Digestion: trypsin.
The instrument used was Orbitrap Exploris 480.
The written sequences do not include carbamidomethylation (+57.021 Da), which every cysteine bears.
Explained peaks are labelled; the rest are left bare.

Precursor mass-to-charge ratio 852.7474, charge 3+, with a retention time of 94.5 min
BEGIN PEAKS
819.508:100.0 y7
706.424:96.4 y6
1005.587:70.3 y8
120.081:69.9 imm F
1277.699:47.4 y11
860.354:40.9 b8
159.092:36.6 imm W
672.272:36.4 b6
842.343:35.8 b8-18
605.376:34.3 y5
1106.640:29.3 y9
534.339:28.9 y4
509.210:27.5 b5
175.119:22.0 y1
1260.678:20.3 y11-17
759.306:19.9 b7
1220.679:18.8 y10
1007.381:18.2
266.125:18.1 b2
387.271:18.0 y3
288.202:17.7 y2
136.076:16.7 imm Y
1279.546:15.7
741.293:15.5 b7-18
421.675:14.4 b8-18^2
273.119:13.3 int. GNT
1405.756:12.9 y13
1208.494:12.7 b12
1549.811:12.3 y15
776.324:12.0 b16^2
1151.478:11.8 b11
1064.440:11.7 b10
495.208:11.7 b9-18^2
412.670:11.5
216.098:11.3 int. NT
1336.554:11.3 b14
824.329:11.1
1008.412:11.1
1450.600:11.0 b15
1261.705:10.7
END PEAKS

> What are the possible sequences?
#1 HQN(deam)GAYSTFGSGAGNTWLTAFVLR (95%)

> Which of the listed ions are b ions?
b2, b5, b6, b7, b8, b10, b11, b12, b14, b15 and b16.

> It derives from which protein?
Alpha-2-macroglobulin (LOC127362163, A0A8P4KEH9), residues 1038 to 1061; number of other genes with the same peptide: 11.

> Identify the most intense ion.
The signal at m/z 819.508 corresponds to y7, namely the last 7 residues (LTAFVLR), charge 1+.

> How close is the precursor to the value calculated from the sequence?
The calculated m/z equals 852.7471; accordingly, the error equals +0.4 ppm.